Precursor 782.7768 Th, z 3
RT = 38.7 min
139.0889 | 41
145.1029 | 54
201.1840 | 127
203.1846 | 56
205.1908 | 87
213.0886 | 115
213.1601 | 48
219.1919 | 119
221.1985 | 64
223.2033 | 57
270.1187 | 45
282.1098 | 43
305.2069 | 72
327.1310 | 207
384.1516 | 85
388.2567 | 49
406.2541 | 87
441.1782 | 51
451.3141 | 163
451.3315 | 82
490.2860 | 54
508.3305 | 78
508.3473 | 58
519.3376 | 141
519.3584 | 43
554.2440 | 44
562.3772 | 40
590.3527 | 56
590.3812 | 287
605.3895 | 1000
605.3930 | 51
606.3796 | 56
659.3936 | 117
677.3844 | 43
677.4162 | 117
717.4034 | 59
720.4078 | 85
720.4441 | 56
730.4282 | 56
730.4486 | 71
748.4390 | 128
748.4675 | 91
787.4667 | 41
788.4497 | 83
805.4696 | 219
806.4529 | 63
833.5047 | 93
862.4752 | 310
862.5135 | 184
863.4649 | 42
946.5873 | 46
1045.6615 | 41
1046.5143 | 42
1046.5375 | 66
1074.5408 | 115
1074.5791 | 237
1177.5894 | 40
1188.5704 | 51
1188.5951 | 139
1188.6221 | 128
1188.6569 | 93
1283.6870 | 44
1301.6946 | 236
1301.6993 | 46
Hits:
- [iTRAQ8plex]-TLASAGGPDNLVLLDPGK[iTRAQ8plex] (confident)
Modified residues: an iTRAQ 8-plex tag on the N-terminus and an iTRAQ 8-plex tag on K18 | Formula: C90[13C]14H176N26[15N]2O32 | Error: -14.1 ppm | Intensity explained: 38% | Bonds covered: 15 of 17 | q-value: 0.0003 | Protein match: Class II aldolase/adducin N-terminal domain-containing protein (ADD1, A0ABI7ZVS1) | Protein positions: 331-348 | Organism: Felis catus | Neutral mass: 2345.309 Da
Fragment annotation: 590.3812 -> b3; 1074.5791 -> b9; 805.4696 -> b6; 327.1310 -> int. PDN; 451.3141 -> y1; 519.3376 -> b2; 748.4390 -> b5; 1188.6221 -> b10; 677.4162 -> b4; 659.3936 -> b4-18; 833.5047 -> y5; 406.2541 -> b1; 384.1516 -> int. GPDN; 720.4078 -> y4; 730.4486 -> b5-18; 508.3473 -> y2; 605.3930 -> y3; 946.5873 -> y6; 1301.6993 -> b11; 1283.6870 -> b11-18; 1045.6615 -> y7; 787.4667 -> b6-18; 562.3772 -> a3

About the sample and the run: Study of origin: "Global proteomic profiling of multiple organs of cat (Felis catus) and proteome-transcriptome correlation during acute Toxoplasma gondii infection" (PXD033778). The sample was obtained from Felis catus. Recorded for this sample: time: 7 days post-infection. The protease used was trypsin. Tandem mass spectra were obtained on TripleTOF 5600.